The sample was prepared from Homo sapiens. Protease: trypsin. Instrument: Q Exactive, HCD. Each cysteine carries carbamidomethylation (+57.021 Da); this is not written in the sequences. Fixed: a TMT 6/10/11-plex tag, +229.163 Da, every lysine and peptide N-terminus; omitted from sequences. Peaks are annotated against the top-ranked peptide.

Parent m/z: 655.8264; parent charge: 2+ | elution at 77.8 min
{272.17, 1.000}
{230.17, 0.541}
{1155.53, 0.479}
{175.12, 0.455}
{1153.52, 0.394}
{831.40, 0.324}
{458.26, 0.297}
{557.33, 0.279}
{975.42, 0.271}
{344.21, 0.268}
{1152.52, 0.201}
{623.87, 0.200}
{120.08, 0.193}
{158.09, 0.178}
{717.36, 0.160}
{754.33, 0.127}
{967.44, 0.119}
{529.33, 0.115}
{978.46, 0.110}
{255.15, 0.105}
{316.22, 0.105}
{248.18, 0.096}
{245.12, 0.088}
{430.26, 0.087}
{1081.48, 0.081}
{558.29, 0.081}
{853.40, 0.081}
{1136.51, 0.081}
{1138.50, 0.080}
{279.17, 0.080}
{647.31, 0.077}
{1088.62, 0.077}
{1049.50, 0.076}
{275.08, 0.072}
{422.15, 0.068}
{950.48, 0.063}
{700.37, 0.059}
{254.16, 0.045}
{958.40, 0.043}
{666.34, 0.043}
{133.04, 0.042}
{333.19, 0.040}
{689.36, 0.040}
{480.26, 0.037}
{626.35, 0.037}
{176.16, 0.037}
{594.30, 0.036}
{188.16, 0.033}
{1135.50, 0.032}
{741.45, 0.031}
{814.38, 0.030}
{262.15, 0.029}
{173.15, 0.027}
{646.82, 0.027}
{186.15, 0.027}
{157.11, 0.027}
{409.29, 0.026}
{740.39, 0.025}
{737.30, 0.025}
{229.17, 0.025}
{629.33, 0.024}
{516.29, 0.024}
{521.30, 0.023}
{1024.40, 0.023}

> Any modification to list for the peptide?
No, none.

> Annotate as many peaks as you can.
230.17: whole tag | 175.12: y1 | 831.40: b5 | 458.26: b2 | 557.33: b3 | 344.21: b1 | 120.08: F immonium | 158.09: y1-NH3 | 717.36: b4 | 754.33: y6 | 967.44: y8 | 529.33: a3 | 978.46: b6 | 316.22: a1 | 245.12: y2-NH3 | 430.26: a2 | 853.40: y7 | 647.31: p-NH3++ | 1049.50: b7 | 275.08: CN internal | 422.15: CNF internal | 133.04: C(cam) immonium | 333.19: y3 | 689.36: a4 | 480.26: y4 | 594.30: y5 | 814.38: b5-NH3 | 262.15: y2 | 646.82: p-H2O++ | 157.11: y1-H2O | 737.30: y6-NH3

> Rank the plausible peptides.
NNVCNFASR
Reliability: almost certain, 99%
Alternative assignments: none close

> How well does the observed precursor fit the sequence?
The calculated m/z is 655.8273, so the error is -1.3 ppm.

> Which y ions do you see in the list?
y1, y2, y3, y4, y5, y6, y7 and y8.